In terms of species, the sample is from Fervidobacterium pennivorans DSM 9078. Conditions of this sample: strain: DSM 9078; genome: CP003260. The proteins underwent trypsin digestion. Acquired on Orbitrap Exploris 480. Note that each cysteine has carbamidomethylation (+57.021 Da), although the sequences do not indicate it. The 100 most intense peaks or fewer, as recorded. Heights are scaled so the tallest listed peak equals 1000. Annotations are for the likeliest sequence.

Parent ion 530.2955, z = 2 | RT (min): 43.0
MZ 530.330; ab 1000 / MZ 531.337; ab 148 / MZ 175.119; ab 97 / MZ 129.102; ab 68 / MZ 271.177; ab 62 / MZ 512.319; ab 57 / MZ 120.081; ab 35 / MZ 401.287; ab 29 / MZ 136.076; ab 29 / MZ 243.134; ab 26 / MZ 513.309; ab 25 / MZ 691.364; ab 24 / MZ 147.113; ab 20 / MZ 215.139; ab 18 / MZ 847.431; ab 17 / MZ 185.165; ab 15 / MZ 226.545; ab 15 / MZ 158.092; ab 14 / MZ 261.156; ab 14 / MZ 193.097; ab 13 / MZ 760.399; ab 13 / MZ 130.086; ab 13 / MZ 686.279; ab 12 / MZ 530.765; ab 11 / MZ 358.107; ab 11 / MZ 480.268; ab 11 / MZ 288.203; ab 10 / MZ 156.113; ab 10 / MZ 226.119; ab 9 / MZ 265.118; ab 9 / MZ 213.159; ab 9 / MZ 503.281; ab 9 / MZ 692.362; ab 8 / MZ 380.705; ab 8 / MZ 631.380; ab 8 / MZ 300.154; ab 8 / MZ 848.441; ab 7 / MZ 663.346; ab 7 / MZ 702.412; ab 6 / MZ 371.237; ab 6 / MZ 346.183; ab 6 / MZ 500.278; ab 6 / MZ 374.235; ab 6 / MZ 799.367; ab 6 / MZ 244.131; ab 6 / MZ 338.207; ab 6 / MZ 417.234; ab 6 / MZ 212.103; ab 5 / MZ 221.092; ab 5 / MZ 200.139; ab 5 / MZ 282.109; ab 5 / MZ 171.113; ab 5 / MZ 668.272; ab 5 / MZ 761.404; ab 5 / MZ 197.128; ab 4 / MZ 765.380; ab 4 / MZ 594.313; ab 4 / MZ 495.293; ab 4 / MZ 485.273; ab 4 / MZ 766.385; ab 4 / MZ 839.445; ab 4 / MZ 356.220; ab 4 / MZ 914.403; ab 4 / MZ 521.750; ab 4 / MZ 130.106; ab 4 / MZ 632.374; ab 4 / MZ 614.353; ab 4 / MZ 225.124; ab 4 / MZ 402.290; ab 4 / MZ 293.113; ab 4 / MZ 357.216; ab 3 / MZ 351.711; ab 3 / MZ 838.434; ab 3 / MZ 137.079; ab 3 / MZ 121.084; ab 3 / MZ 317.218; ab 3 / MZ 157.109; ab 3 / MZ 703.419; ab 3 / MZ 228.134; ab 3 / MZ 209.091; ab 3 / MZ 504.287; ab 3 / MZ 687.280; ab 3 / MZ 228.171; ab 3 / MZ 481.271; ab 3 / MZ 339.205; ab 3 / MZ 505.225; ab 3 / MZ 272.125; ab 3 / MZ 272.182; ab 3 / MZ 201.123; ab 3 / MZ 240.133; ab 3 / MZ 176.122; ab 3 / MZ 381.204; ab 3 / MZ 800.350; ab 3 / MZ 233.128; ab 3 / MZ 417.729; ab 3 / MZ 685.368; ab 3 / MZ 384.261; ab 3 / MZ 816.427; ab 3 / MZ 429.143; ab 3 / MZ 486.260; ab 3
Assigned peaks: 175.12 (y1), 371.24 (y3), 500.28 (y4), 663.35 (y5), 760.40 (y6), 380.71 (y6^2), 847.43 (y7), 213.16 (b2), 157.11 (y1-18), 158.09 (y1-17), 185.17 (a2), 136.08 (Y immonium), 137.08 (Y immonium 13C), 176.12 (y1 13C), 381.20 (y6^2 13C), 761.40 (y6 13C), 848.44 (y7 13C)
Best hit: VLSPYEPVR
ID confidence: confident
Mods: none | Elemental formula: C49H78N12O14 | Calculated monoisotopic mass: 1058.5760 Da | Share of listed intensity explained: 12% | Bonds covered: 6 of 8 | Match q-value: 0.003 | Protein match: AMMECR1 domain-containing protein (Ferpe_1949, H9UEQ5) | Location: 102-110 | Species: Fervidobacterium pennivorans | Neutral mass: 1058.576 Da | Peptide ends: one end was not made by the enzyme | Residues the ladder does not order: V1-L2, P7-V8